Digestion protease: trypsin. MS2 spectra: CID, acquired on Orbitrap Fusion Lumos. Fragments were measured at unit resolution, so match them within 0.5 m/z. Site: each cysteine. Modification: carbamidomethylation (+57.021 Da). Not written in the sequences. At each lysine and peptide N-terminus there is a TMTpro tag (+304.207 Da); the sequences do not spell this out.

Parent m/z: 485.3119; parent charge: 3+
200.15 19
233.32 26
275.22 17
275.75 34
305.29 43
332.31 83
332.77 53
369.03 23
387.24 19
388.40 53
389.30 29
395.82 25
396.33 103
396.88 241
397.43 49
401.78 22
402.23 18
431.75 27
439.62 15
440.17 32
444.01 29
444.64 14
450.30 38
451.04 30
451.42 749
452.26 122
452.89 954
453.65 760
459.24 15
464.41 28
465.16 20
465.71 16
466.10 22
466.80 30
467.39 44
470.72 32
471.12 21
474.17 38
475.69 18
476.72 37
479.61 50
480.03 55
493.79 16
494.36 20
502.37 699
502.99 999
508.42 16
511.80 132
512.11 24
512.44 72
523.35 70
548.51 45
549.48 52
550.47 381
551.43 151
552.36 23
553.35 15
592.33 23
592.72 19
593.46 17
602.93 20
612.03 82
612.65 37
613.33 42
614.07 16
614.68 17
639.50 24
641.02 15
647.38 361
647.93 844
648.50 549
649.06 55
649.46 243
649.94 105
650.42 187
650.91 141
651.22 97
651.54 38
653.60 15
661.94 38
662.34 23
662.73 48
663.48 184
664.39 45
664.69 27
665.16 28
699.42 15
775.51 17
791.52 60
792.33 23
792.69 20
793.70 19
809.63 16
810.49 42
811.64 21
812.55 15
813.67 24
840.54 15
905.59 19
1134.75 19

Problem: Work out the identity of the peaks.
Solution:
y1: 451.42
y2: 550.47
y3: 663.48
y3 2+: 332.31
y4 2+: 396.88
b2: 549.48
b4: 791.52
b4 2+: 396.33
b5 2+: 452.89
y2 isotope: 551.43
y3 isotope: 664.39
b4 isotope: 792.33

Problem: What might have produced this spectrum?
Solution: FPLELVK
How sure: 99%
Close rivals: nothing close

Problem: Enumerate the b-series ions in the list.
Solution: b2, b4 and b5.

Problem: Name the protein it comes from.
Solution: Amphoterin-induced protein 1 (AMIGO1, Q86WK6), residues 173 to 179.

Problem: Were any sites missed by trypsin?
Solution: Count: 0.